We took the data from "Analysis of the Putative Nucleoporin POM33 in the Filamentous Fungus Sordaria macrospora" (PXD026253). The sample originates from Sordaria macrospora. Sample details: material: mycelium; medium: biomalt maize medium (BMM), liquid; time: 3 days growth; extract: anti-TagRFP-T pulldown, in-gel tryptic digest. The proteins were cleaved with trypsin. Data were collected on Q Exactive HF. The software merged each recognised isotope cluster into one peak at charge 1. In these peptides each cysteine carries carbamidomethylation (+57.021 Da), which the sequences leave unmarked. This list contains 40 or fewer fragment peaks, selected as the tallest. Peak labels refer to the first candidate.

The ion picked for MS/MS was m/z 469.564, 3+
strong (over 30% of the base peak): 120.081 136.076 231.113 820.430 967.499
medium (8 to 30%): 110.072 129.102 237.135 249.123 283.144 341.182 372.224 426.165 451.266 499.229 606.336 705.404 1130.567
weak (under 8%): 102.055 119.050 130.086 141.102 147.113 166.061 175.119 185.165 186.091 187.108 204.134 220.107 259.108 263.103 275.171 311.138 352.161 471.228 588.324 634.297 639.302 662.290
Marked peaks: 147.113 y1 +K | 204.134 y2 +G | 275.171 y3 +A | 372.224 y4 +P | 606.336 y6 +HP | 705.404 y7 +V | 820.430 y8 +D | 967.499 y9 +F | 1130.567 y10 +Y | 129.102 y1-H2O | 130.086 y1-NH3 | 187.108 y2-NH3 | 259.108 b2-H2O | 102.055 a1 | 249.123 a2 | 237.135 int VH | 263.103 int FD | 283.144 int FY-CO | 311.138 int FY | 352.161 int DVH | 426.165 int YFD | 499.229 int FDVH | 110.072 immonium H | 120.081 immonium F | 136.076 immonium Y
Peptide call: EFYFDVHPPAGK, 99%
Mods: none; Calculated mass: 1405.6667 Da; Cleavages seen: 9 of 11; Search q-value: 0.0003; Organism: Sordaria macrospora; Measured neutral mass: 1405.670 Da